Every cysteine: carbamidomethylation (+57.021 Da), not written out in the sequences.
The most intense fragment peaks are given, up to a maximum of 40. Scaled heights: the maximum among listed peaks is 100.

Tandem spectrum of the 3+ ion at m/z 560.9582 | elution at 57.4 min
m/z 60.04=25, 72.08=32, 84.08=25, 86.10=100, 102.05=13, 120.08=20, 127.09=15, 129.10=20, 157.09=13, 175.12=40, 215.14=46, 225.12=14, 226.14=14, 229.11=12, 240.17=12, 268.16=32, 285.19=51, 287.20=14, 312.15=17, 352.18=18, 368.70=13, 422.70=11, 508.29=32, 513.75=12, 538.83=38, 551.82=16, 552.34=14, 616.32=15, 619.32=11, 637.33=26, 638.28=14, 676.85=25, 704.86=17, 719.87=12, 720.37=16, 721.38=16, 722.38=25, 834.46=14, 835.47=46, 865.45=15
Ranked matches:
* ELSPNKFEVEGYLR	90%
Mods: none | Error: +0.5 ppm | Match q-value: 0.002 | Source protein: Uncharacterized protein (L484_002458, W9S4C0) | Residues: 218-231
Fragment matches: 86.10 (imm(L/I)), 215.14 (a2), 175.12 (y1), 508.29 (y4), 72.08 (imm(V)), 637.33 (y5), 84.08 (imm(K-17)), 120.08 (imm(F)), 312.15 (b3-18), 720.37 (y12(2+) 13C), 865.45 (y7), 225.12 (b2-18), 102.05 (a1), 719.87 (y12(2+)), 619.32 (y5-18)

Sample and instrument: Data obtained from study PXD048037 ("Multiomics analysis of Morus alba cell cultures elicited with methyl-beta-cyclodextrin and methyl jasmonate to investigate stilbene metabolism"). Organism: Morus alba. For digestion, trypsin was used. Instrument: 6550 iFunnel Q-TOF LC/MS, CID.